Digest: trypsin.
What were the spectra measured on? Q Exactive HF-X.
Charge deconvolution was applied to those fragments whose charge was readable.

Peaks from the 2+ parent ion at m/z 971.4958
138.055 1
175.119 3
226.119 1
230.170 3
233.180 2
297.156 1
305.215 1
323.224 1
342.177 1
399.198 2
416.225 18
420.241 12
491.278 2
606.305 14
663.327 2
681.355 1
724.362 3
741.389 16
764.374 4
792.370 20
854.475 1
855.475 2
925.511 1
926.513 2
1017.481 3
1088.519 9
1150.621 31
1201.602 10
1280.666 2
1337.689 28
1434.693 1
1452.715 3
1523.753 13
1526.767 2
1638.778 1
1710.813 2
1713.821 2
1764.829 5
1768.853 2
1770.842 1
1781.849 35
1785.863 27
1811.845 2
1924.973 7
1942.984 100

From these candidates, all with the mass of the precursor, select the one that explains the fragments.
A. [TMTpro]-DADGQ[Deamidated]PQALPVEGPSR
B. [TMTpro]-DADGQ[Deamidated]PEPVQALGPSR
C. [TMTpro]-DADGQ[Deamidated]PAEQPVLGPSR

A, [TMTpro]-DADGQ[Deamidated]PQALPVEGPSR. Matched b and y ions by option: 15 for A, 9 for B and 9 for C.

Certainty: high, 99%
Peak identities: 175.119 -> y1, 416.225 -> y4, 741.389 -> y7, 854.475 -> y8, 925.511 -> y9, 1150.621 -> y11, 420.241 -> b1, 491.278 -> b2, 606.305 -> b3, 663.327 -> b4, 792.370 -> b5, 1017.481 -> b7, 1088.519 -> b8, 1201.602 -> b9, 1526.767 -> b12, 342.177 -> y3-NH3, 399.198 -> y4-NH3, 724.362 -> y7-NH3, 1434.693 -> y14-NH3, 764.374 -> a5, 297.156 -> int(PQA), 305.215 -> intact tag, 855.475 -> y8 isotope, 926.513 -> y9 isotope